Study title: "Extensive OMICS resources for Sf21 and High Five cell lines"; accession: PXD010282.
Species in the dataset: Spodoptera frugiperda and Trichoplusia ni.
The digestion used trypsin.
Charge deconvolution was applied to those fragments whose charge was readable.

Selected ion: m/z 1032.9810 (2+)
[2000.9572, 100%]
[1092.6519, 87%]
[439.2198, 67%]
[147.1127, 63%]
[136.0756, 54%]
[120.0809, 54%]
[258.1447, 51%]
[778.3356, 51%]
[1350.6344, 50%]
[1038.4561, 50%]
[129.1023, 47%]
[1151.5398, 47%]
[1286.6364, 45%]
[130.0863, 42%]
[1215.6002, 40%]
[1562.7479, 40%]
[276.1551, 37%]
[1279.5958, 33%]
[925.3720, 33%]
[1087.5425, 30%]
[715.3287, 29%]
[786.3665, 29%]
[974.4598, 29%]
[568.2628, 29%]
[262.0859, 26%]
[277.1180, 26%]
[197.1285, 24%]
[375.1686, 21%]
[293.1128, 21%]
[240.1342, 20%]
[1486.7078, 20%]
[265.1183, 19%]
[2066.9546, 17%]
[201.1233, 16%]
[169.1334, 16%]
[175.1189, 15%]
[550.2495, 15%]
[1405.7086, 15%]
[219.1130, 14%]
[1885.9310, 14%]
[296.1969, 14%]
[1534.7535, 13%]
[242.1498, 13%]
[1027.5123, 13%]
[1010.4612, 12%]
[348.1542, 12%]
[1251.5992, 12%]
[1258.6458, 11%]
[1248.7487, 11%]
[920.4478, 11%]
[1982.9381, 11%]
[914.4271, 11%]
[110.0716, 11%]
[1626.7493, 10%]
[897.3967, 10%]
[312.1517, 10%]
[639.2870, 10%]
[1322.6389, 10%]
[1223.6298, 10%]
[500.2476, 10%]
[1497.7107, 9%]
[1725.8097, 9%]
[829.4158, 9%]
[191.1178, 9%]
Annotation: y3 439.2198, y1 147.1127, immonium Y 136.0756, immonium F 120.0809, y2-H2O 258.1447, b6 778.3356, b11 1350.6344, b8 1038.4561, y1-H2O 129.1023, b9 1151.5398, b11-CH4SO 1286.6364, y1-NH3 130.0863, b10-CH4SO 1215.6002, b13-CH4SO 1562.7479, y2 276.1551, b10 1279.5958, b7 925.3720, b9-CH4SO 1087.5425, y5 715.3287, y6 786.3665, b8-CH4SO 974.4598, y4 568.2628, internal FE 277.1180, internal EY 293.1128, internal EY-CO 265.1183, a2 201.1233, y4-H2O 550.2495, internal AF 219.1130, y15-CH4SO 1885.9310, internal LQ 242.1498, y8 1027.5123, a8 1010.4612, internal AFE 348.1542, a10 1251.5992, y7 914.4271, b13 1626.7493, y7-NH3 897.3967, a11 1322.6389, y10-CH4SO 1223.6298, b4 500.2476, b12 1497.7107, b14-CH4SO 1725.8097, internal AF-CO 191.1178
Putative IDs: {"DLDRYDM(ox)ILQAFEYEK": "confident"}
Mods: oxidation on M7
Calculated mass: 2063.9510 Da
Explained intensity: 72%
Precursor neutral mass: 2063.947 Da
Stretches of unproven order: D1-R4, Y5-D6